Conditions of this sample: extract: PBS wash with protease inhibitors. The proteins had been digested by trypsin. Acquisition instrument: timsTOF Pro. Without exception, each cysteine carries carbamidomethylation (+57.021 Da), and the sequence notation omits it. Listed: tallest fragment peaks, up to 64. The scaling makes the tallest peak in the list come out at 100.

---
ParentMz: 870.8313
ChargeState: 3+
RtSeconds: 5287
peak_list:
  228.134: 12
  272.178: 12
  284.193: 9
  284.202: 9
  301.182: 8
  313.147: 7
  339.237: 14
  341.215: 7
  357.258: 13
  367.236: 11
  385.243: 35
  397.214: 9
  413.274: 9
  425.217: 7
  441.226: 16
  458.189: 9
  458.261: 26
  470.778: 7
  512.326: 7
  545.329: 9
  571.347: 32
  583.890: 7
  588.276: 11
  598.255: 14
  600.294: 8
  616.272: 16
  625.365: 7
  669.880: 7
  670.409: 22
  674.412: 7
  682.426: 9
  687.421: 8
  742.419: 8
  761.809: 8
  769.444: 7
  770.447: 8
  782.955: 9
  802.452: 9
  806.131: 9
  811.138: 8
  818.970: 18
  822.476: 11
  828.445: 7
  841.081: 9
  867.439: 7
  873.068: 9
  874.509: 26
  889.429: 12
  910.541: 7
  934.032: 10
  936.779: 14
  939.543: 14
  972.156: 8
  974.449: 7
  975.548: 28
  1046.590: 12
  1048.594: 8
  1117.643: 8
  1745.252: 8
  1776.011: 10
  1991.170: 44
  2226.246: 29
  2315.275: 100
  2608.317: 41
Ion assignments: 458.261: y4, 571.347: y5, 670.409: y6, 874.509: y8, 975.548: y9, 1046.590: y10, 1117.643: y11, 2226.246: y22, 284.193: b3, 385.243: b4, 939.543: b10, 441.226: y4-NH3, 934.032: y18-NH3(2+), 367.236: b4-H2O, 822.476: b9-H2O, 1776.011: b19-H2O, 413.274: internal SLVL
Proposed peptide: GLLTPGTSLVLLEAQAATGFVIDPVK, 90%
Precursor error: +1.6 ppm; Bonds covered: 10 of 25; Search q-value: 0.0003; Observed mass: 2609.472 Da; Order taken from the database: G1-L3, P5-V10, L11-Q15, G19-F20, D23-K26